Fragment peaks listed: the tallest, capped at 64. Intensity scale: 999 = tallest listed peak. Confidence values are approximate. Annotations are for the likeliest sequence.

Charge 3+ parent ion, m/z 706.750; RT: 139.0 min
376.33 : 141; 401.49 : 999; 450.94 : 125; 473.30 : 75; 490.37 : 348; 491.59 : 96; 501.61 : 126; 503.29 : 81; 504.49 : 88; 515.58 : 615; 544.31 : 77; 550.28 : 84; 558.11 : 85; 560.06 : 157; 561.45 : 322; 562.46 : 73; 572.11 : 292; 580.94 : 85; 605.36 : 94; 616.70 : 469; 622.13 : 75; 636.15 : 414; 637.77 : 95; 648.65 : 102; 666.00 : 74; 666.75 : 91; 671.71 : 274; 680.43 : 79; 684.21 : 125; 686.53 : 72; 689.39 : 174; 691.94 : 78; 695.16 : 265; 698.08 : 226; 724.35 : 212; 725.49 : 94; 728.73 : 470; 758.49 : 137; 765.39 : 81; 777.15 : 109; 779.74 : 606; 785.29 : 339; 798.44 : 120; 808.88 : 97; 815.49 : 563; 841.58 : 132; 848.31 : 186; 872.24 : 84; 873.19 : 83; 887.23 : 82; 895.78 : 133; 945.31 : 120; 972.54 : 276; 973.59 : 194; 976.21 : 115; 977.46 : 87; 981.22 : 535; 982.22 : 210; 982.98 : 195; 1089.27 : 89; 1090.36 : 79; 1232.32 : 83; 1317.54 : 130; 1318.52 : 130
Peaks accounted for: 550.28 [y4] | 848.31 [y7 +ANL] | 1317.54 [y11] | 895.78 [y13++ +K(tmt)D] | 686.53 [b2 +(tmt)-VK(tmt)] | 401.49 [b3++ +D] | 450.94 [b4++ +V] | 515.58 [b5++ +E] | 572.11 [b6++ +I] | 636.15 [b7++ +Q] | 671.71 [b8++ +A] | 728.73 [b9++ +N] | 785.29 [b10++ +L] | 841.58 [b11++ +L] | 972.54 [b13++ +FD] | 1318.52 [y11 isotope]
ID: (tmt)-VK(tmt)DVEIQANLLFDR (confidence 0.99)
PTMs: a TMT 6/10/11-plex tag on the N-terminus and a TMT 6/10/11-plex tag on K2
Molecular formula: C90[13C]8H162N22[15N]2O27
Source protein: Laminin subunit alpha-1 (LAMA1, P25391)
Location: 2071-2084
Species: Homo sapiens
Neutral mass: 2117.228 Da
Order not fixed by the main ion series: F12-D13

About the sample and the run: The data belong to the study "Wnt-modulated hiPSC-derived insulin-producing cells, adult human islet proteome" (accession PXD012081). The specimen is from Homo sapiens. Recorded for this sample: run type: fraction series; material: hiPSC-derived pancreatic endocrine cells and adult pancreatic islets (mixed in TMT pool); extract: basic pH reversed-phase peptide fraction. Proteolytic enzyme: trypsin. The mass spectrometer used was Orbitrap Fusion, with CID as the fragmentation method. Expect fragment mass errors of up to 0.5 m/z.